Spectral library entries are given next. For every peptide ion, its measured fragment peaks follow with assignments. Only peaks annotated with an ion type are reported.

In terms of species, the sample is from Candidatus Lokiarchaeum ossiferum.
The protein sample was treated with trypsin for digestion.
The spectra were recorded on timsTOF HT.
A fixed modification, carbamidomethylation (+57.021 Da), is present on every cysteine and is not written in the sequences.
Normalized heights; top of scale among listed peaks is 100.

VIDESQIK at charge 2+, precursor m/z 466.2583
213.1595	2	b2
216.0978	1	int SQ
245.0742	2	int DE
329.1794	1	int SQI
388.2565	1	y3
445.1943	1	int IDES
460.1668	9	int DESQ
475.2871	10	y4
604.3285	16	y5
701.3494	4	y6-H2O
719.3563	100	y6
832.4415	36	y7
Assignment confidence: confident